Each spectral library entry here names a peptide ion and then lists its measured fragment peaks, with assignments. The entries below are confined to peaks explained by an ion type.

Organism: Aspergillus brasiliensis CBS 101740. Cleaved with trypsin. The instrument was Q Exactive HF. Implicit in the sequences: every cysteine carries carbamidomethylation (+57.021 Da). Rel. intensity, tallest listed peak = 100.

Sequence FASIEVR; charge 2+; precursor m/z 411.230
72.081 4.0% (V immonium)
86.097 20.4% (L/I immonium)
102.055 2.0% (E immonium)
120.081 100.0% (F immonium)
158.093 2.8% (y1-NH3)
173.128 5.8% (int. SI-CO)
175.119 9.7% (y1)
191.118 31.0% (a2)
201.123 4.6% (int. SI)
219.112 15.1% (b2)
274.187 16.3% (y2)
403.228 7.4% (y3)
516.311 6.0% (y4)
603.344 25.7% (y5)
674.380 7.5% (y6)
Conf.: 0.99

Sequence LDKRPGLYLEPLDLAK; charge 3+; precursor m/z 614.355
129.102 48.9% (y1-H2O)
130.086 21.2% (y1-NH3)
136.075 59.8% (Y immonium)
147.113 34.0% (y1)
201.123 22.1% (a2)
218.150 14.4% (y2)
229.117 18.1% (b2)
326.170 55.9% (int. PLD)
328.702 24.5% (y6^2)
331.233 20.2% (y3)
446.260 20.4% (y4)
528.807 14.3% (b9^2)
656.394 100.0% (y6)
667.390 14.2% (b6)
767.419 14.7% (y7-H2O)
780.469 23.2% (b7)
785.438 17.4% (y7)
864.489 17.4% (y15^2)
898.519 13.4% (y8)
943.534 26.3% (b8)
1185.648 17.4% (b10)
Conf.: 0.99